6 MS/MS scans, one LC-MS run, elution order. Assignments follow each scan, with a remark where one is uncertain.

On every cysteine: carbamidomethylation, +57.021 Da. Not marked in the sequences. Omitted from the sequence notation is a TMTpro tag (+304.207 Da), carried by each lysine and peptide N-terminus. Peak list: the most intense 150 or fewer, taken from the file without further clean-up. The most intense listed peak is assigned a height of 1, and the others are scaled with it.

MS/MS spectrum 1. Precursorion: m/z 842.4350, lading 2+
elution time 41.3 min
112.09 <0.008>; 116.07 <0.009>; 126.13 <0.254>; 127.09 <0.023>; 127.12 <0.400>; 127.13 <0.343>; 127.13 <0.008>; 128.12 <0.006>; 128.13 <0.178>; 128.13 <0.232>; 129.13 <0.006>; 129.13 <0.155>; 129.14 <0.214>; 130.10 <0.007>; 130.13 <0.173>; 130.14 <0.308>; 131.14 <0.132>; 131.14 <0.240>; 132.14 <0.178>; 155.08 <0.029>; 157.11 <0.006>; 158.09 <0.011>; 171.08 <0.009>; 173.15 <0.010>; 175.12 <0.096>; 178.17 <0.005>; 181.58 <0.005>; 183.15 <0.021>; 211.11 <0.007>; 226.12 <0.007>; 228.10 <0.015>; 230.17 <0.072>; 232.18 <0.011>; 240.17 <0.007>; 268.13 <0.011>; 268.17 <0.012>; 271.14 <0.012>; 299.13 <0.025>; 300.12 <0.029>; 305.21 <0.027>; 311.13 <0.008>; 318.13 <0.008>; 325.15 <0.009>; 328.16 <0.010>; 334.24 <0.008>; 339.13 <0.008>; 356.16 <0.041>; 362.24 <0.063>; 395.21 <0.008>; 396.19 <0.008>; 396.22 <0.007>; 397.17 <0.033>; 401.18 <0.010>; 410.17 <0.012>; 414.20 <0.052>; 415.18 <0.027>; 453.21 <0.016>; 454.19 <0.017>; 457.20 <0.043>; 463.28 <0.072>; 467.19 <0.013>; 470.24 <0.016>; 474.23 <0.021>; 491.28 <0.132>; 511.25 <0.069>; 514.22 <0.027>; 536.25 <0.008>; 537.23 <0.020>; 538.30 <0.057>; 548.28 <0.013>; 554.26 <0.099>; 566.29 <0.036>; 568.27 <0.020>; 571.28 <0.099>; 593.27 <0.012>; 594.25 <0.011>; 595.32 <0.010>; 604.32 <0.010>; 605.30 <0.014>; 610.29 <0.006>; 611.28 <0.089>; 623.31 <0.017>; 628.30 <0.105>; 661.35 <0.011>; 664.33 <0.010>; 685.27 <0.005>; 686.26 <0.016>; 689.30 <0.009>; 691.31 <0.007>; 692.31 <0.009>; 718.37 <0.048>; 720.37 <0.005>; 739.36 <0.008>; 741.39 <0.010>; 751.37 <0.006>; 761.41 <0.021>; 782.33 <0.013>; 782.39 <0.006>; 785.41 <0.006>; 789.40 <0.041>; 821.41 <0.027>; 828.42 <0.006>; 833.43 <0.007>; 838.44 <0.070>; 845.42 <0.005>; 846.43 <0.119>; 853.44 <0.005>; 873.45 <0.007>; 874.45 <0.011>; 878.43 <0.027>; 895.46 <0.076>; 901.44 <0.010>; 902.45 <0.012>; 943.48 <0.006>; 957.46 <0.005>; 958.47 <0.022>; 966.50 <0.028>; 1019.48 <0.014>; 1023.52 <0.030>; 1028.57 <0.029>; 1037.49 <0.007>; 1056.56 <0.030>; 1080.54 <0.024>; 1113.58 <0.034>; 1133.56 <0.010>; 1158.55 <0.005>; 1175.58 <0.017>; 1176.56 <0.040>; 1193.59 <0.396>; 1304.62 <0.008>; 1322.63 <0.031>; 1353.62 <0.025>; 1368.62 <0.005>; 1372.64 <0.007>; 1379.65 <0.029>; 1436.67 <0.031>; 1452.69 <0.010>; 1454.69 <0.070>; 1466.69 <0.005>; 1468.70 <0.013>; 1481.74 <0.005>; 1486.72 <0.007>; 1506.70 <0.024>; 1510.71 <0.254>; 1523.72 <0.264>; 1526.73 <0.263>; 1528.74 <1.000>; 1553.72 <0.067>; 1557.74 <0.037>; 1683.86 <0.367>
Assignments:
175.12	y1
474.23	y4
571.28	y5
628.30	y6
741.39	y7
838.44	y8
895.46	y9
966.50	y10
1023.52	y11
1080.54	y12
1193.59	y13
1322.63	y14
362.24	b1
491.28	b2
604.32	b3
661.35	b4
718.37	b5
789.40	b6
846.43	b7
943.48	b8
1056.56	b9
1113.58	b10
157.11	y1-H2O
158.09	y1-NH3
457.20	y4-NH3
554.26	y5-NH3
610.29	y6-H2O
611.28	y6-NH3
821.41	y8-NH3
878.43	y9-NH3
1175.58	y13-H2O
1176.56	y13-NH3
1304.62	y14-H2O
828.42	b7-H2O
334.24	a1
463.28	a2
761.41	a6
1028.57	a9
833.43	precursor-H2O²⁺
1683.86	precursor
226.12	int(AGP)
228.10	int(P(ox)GG)
268.13	int(GPP(ox))
268.17	int(GPI)
299.13	int(P(ox)GGA)
300.12	int(EP(ox)G)
325.15	int(GPP(ox)G)
356.16	int(P(ox)GGAG)
397.17	int(PP(ox)GE)
453.21	int(P(ox)GGAGP)
112.09	Imm-R-NH3
305.21	cleaved tag
126.13	tag reporter
127.12	tag reporter
127.13	tag reporter
127.13	tag reporter
128.12	tag reporter
128.13	tag reporter
128.13	tag reporter
129.13	tag reporter
129.13	tag reporter
129.14	tag reporter
130.13	tag reporter
130.14	tag reporter
131.14	tag reporter
131.14	tag reporter
132.14	tag reporter
Likeliest peptide: GEP(ox)GGAGPIGPP(ox)GER
Chance of being right: 0.75

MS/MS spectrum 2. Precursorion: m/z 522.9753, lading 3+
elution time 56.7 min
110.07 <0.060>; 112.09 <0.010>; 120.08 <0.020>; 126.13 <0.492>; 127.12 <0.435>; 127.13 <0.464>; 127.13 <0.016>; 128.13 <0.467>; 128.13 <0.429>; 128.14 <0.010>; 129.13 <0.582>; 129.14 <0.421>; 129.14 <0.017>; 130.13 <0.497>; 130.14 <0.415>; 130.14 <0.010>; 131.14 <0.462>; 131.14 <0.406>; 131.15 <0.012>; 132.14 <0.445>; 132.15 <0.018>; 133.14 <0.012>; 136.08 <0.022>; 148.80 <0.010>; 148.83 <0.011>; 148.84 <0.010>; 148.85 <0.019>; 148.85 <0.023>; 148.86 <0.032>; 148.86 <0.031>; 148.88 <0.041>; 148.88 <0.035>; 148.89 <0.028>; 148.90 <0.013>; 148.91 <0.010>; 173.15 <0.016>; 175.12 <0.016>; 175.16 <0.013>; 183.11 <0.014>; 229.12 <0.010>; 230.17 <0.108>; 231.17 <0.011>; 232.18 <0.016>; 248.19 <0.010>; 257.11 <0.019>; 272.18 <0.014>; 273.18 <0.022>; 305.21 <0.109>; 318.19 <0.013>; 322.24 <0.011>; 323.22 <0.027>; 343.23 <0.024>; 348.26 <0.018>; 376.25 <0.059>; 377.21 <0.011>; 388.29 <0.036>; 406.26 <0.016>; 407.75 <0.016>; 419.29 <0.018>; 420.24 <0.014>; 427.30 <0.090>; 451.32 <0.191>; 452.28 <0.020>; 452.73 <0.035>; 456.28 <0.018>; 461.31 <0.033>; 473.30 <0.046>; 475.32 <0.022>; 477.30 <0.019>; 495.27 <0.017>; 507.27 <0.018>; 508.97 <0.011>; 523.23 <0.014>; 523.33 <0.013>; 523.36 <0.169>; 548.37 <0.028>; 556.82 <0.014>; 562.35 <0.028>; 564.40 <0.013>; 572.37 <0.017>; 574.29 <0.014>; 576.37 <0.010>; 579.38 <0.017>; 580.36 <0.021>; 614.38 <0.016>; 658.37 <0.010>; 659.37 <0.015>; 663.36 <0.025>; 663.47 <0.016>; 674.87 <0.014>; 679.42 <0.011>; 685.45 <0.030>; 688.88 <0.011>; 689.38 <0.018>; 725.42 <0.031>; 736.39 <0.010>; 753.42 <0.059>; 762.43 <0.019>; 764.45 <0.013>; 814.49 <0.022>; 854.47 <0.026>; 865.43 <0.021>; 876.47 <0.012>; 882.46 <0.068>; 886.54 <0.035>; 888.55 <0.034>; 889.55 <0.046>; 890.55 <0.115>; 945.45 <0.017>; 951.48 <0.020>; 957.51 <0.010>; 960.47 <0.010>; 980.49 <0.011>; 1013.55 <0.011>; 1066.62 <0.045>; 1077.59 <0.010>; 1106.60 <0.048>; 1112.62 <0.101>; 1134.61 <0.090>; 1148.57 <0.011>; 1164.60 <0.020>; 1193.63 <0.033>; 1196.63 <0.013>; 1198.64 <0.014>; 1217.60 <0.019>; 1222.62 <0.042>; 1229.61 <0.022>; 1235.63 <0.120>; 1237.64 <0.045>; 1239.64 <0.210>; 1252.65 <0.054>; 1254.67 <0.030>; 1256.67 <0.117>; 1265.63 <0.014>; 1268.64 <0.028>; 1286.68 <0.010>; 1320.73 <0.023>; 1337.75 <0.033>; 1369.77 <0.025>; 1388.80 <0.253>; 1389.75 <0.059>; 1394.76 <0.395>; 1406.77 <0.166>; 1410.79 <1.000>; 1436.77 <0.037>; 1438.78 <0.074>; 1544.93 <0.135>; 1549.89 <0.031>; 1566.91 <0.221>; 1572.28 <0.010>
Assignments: no assignments
Likeliest peptide: unknown

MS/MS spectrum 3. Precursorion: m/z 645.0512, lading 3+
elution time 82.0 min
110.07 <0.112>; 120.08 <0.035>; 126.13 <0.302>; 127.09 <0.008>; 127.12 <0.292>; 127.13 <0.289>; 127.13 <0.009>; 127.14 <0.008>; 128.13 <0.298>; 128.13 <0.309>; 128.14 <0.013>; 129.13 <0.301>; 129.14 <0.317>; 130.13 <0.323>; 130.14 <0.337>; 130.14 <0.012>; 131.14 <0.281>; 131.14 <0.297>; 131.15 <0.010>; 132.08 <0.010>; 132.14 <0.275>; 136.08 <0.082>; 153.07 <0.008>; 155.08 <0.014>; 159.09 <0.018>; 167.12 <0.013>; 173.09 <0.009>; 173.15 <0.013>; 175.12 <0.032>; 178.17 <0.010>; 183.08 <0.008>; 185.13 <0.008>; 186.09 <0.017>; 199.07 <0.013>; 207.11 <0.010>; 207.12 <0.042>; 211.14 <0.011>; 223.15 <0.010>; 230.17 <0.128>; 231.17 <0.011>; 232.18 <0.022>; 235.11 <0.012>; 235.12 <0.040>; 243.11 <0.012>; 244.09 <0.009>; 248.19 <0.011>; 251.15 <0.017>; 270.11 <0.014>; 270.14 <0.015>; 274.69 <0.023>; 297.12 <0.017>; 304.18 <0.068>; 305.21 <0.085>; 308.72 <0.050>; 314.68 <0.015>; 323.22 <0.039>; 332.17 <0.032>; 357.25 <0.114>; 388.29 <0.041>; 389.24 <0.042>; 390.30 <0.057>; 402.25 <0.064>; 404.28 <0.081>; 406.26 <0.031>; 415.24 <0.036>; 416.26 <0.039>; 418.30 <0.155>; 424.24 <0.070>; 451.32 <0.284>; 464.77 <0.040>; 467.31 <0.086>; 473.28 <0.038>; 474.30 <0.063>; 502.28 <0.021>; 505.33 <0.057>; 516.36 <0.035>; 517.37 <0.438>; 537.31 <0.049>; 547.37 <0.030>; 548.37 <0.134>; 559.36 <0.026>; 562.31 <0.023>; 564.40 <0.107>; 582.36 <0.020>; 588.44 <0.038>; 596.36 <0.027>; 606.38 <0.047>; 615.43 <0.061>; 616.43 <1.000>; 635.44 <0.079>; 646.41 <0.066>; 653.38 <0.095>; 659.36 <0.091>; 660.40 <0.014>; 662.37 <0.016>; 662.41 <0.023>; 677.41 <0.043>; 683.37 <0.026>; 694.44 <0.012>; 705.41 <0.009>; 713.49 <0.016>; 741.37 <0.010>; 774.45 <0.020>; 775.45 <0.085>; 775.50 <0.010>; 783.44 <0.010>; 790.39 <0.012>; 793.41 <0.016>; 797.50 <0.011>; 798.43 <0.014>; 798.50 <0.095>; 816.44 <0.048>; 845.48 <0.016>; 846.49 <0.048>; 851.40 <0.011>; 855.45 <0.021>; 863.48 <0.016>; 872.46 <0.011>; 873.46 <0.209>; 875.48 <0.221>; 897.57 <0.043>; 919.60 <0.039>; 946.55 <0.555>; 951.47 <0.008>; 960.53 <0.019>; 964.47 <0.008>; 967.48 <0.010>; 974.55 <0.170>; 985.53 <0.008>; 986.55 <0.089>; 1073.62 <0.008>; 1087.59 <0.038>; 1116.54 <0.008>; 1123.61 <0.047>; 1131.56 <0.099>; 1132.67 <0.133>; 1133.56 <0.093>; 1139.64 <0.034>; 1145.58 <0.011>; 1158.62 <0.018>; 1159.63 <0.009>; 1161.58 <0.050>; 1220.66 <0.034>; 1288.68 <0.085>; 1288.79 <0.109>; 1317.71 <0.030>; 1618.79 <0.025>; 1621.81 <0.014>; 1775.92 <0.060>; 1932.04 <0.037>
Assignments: no assignments
Likeliest peptide: unassigned

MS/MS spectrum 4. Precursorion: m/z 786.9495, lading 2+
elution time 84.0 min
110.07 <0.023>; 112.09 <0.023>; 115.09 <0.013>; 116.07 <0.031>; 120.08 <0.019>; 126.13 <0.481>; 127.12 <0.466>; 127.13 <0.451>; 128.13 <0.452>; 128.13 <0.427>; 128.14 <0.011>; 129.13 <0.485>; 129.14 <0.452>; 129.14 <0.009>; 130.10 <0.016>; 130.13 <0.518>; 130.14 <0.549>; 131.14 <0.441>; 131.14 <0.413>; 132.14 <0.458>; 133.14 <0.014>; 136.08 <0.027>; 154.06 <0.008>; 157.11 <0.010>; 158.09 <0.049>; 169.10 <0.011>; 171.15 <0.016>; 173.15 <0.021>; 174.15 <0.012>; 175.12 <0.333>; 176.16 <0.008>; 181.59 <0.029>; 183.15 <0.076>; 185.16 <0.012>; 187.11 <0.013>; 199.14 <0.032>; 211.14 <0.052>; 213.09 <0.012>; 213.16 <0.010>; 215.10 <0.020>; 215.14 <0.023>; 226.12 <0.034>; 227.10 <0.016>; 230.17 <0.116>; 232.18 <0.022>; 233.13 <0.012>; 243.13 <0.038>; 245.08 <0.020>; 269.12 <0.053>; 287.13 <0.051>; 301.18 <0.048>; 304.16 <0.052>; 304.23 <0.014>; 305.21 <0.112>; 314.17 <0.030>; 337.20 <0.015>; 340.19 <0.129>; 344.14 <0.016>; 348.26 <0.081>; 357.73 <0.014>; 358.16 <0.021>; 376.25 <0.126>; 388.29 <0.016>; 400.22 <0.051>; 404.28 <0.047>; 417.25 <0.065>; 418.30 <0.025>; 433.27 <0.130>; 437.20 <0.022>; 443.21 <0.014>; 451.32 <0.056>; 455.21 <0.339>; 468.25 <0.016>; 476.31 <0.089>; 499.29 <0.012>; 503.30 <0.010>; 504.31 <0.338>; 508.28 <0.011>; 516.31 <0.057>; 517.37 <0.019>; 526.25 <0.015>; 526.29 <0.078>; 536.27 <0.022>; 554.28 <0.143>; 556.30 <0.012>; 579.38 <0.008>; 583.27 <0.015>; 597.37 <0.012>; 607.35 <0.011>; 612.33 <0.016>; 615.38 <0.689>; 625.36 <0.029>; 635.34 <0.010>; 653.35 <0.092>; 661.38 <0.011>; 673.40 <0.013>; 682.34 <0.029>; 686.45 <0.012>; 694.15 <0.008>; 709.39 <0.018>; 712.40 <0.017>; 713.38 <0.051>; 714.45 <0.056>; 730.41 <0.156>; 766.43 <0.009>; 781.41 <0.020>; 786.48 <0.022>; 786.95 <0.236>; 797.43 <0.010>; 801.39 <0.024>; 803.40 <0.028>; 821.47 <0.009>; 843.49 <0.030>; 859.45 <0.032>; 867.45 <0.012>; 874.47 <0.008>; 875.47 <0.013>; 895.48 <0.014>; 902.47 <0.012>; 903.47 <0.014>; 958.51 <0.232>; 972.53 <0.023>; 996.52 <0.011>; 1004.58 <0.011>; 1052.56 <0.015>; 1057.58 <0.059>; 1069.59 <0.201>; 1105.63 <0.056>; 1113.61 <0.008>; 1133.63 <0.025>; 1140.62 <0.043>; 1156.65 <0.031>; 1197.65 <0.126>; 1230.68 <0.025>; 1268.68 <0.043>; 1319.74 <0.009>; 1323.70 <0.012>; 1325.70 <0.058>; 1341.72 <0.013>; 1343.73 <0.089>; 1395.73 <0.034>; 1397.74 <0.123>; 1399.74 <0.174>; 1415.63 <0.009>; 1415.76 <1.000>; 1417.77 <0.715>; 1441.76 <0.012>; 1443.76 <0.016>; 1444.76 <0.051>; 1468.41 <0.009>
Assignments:
175.12	y1
304.16	y2
417.25	y3
516.31	y4
615.38	y5
730.41	y6
859.45	y7
972.53	y8
1069.59	y9
1140.62	y10
1197.65	y11
376.25	b1
433.27	b2
504.31	b3
714.45	b5
843.49	b6
958.51	b7
1057.58	b8
1156.65	b9
157.11	y1-H2O
158.09	y1-NH3
287.13	y2-NH3
400.22	y3-NH3
499.29	y4-NH3
597.37	y5-H2O
712.40	y6-H2O
713.38	y6-NH3
1052.56	y9-NH3
526.29	y9-H2O²⁺
348.26	a1
476.31	a3
686.45	a5
786.95	precursor²⁺
169.10	int(AP)
171.15	int(VV-CO)
183.15	int(PL-CO)
185.16	int(VI-CO)
187.11	int(DV-CO)
199.14	int(VV)
211.14	int(PL)
213.16	int(VI)
215.10	int(DV)
215.14	int(LE-CO)
226.12	int(GAP)
243.13	int(LE)
245.08	int(ED)
314.17	int(DVV)
340.19	int(PLE)
344.14	int(EDV)
358.16	int(LED)
443.21	int(EDVV)
455.21	int(PLED)
554.28	int(PLEDV)
653.35	int(PLEDVV)
112.09	Imm-R-NH3
305.21	cleaved tag
126.13	tag reporter
127.12	tag reporter
127.13	tag reporter
128.13	tag reporter
128.13	tag reporter
128.14	tag reporter
129.13	tag reporter
129.14	tag reporter
129.14	tag reporter
130.13	tag reporter
130.14	tag reporter
131.14	tag reporter
131.14	tag reporter
132.14	tag reporter
133.14	tag reporter
Likeliest peptide: AGAPLEDVVIER
Chance of being right: 0.99

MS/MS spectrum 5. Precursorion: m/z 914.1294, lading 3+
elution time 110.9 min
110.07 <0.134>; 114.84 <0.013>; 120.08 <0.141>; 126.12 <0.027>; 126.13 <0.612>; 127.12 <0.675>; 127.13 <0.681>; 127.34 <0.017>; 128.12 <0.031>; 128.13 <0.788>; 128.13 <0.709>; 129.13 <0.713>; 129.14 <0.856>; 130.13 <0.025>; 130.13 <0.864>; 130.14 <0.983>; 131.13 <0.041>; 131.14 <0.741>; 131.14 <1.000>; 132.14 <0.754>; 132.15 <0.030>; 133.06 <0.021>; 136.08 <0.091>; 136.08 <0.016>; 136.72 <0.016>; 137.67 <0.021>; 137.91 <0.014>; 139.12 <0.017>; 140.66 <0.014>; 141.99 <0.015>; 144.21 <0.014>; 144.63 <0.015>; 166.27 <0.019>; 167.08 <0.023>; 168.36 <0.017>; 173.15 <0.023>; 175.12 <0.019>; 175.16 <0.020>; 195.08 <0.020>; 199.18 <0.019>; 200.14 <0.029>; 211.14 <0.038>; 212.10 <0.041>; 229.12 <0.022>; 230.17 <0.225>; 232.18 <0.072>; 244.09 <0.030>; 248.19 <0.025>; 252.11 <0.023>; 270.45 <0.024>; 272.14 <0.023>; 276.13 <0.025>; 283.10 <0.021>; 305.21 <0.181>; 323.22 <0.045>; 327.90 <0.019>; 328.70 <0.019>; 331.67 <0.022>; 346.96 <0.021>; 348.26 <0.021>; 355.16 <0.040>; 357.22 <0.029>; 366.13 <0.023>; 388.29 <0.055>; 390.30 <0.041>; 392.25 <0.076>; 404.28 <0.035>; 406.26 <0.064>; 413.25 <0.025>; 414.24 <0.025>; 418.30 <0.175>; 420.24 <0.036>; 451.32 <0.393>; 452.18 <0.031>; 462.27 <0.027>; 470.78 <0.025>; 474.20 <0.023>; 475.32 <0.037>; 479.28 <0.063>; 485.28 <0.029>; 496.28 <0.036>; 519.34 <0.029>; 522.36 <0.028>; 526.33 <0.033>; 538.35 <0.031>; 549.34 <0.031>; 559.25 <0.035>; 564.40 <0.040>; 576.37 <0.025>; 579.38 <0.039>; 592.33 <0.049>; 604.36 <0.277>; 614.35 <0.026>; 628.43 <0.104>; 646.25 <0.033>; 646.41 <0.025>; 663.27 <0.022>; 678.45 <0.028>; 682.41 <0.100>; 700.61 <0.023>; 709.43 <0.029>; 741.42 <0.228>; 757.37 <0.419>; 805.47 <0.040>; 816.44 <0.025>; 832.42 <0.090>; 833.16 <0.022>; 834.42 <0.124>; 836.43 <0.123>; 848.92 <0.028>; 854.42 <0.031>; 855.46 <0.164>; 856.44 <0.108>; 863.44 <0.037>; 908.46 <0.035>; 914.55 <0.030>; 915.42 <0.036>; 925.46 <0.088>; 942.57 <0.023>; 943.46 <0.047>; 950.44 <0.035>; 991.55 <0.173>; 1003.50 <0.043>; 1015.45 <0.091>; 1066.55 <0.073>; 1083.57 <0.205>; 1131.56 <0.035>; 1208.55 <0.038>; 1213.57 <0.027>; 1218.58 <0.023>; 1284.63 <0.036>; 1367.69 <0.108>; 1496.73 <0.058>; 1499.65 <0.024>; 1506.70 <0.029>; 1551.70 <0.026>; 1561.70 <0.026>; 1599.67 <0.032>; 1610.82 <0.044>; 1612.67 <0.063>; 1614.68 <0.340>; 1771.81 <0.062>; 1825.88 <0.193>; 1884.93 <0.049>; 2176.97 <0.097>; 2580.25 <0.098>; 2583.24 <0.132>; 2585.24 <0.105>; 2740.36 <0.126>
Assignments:
451.32	y1
564.40	y2
678.45	y3
1367.69	y9
1496.73	y10
1884.93	y13
392.25	b1
479.28	b2
757.37	b4
856.44	b5
1003.50	b6
1131.56	b7
1771.81	b12
2176.97	b16
614.35	a3
908.46	precursor-NH3³⁺
2740.36	precursor
366.13	int(SYD)
120.08	Imm-F
136.08	Imm-Y
305.21	cleaved tag
126.12	tag reporter
126.13	tag reporter
127.12	tag reporter
127.13	tag reporter
128.12	tag reporter
128.13	tag reporter
128.13	tag reporter
129.13	tag reporter
129.14	tag reporter
130.13	tag reporter
130.13	tag reporter
130.14	tag reporter
131.13	tag reporter
131.14	tag reporter
131.14	tag reporter
132.14	tag reporter
132.15	tag reporter
Likeliest peptide: SSYDVFQLEFNDGAYNIK plus a sodium ion in place of a proton (+21.982 Da), site not determined
Chance of being right: 0.90

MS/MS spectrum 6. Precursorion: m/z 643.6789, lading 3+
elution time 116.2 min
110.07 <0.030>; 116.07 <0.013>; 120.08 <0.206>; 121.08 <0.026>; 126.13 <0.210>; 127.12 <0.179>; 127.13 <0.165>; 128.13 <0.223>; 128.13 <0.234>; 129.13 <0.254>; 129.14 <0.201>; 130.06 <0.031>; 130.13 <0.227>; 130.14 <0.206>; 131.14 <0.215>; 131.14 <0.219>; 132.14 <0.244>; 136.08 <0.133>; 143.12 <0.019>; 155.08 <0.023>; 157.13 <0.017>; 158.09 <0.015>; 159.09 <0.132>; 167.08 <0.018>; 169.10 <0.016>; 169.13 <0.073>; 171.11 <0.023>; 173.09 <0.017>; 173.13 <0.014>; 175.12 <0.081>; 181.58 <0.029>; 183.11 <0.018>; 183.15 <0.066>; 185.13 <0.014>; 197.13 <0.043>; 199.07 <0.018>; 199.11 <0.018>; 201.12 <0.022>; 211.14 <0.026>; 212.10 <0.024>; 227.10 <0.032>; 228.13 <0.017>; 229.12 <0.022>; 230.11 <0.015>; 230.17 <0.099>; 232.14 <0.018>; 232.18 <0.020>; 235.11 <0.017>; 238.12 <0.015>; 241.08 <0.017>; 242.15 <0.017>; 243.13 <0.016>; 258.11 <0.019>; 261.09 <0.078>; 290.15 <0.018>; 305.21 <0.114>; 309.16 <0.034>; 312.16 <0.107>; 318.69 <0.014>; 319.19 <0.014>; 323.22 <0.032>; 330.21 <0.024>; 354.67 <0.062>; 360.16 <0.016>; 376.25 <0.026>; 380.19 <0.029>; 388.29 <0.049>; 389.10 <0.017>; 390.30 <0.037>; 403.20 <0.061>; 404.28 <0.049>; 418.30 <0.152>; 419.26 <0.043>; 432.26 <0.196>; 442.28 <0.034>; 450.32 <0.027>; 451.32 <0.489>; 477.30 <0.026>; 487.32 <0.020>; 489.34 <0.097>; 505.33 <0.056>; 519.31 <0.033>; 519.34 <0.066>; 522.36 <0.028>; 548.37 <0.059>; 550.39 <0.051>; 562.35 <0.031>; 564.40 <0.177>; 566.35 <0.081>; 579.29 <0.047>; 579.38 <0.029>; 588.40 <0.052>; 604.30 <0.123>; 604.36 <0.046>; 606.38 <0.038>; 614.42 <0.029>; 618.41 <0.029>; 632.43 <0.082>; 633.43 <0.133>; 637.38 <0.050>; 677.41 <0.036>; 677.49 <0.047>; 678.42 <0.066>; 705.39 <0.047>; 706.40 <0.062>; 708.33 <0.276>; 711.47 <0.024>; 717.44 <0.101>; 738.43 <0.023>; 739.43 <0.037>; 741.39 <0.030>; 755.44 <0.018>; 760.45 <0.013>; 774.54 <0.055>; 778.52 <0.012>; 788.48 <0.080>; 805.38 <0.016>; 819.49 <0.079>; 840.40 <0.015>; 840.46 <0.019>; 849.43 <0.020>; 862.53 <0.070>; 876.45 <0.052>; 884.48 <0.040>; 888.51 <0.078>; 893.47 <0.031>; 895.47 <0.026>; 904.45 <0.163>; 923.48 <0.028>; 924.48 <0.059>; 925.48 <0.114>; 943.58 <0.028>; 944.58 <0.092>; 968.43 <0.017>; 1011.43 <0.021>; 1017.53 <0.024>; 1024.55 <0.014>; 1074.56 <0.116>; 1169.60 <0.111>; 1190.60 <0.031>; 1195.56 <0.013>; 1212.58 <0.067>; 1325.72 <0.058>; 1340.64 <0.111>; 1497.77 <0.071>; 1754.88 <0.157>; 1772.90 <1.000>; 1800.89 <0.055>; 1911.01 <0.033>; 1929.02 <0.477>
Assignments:
175.12	y1
232.14	y2
432.26	y4
604.30	y6
1212.58	y12
418.30	b1
489.34	b2
588.40	b3
717.44	b4
788.48	b5
1325.72	b10
1497.77	b12
158.09	y1-NH3
1011.43	y10-NH3
1195.56	y12-NH3
390.30	a1
1929.02	precursor
305.21	cleaved tag
126.13	tag reporter
127.12	tag reporter
127.13	tag reporter
128.13	tag reporter
128.13	tag reporter
129.13	tag reporter
129.14	tag reporter
130.13	tag reporter
130.14	tag reporter
131.14	tag reporter
131.14	tag reporter
132.14	tag reporter
Likeliest peptide: LAVEALSSLDGDLSGR, carrying a sodium ion in place of a proton (+21.982 Da) at an undetermined site
Chance of being right: 0.90

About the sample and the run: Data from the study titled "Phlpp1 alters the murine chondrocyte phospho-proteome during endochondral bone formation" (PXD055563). The sample material stems from Mus musculus. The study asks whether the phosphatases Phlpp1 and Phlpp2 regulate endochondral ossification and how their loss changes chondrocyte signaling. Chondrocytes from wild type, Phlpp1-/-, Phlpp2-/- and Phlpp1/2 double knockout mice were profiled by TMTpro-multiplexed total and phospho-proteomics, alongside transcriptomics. Experimental condition: material: chondrocytes; extract: total protein (unenriched); fraction: 04. Digestion protease: trypsin. The mass spectrometer used for acquisition was Orbitrap Fusion Lumos.